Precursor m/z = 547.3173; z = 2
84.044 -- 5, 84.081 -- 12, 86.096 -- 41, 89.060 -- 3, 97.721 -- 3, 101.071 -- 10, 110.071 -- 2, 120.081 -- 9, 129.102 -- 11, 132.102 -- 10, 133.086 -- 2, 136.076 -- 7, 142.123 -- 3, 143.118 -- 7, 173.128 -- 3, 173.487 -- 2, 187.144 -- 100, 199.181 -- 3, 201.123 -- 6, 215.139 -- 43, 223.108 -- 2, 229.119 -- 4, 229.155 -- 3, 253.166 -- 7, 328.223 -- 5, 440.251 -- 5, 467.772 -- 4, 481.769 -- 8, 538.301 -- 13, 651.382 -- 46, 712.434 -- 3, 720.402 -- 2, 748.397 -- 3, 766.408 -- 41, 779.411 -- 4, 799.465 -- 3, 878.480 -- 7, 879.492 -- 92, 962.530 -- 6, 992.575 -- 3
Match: TLLDLRSYL
Reliability: 99%
Modified residues: none | Chemical formula: C50H84N12O15 | Calculated mass: 1092.6179 Da | Error: +2.0 ppm | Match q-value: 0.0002 | Protein match: Trafficking protein particle complex subunit 10 (TRAPPC10, P48553) | Protein's organism: Homo sapiens
Labelled peaks:
86.096  imm. L/I
132.102  y1
136.076  imm. Y
187.144  a2
201.123  internal LD-CO
215.139  b2
229.119  internal LD
328.223  b3
440.251  y7²⁺
481.769  b8²⁺
538.301  y4
651.382  y5
712.434  b6
748.397  y6-H2O
766.408  y6
799.465  b7
879.492  y7
962.530  b8
992.575  y8

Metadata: Biological source: Homo sapiens. Sample conditions: run type: fraction series; strain: SK-N-MC expressing HLA-A*02:01; material: cells; health: Ewing sarcoma; treatment: interferon gamma; dose: 100 IU/mL; time: 24 h; extract: HLA class I peptides (bb7.2 immunoprecipitation); fraction: 5. No protease step here; the peptides were measured undigested. Spectra were recorded on Orbitrap Fusion using HCD fragmentation.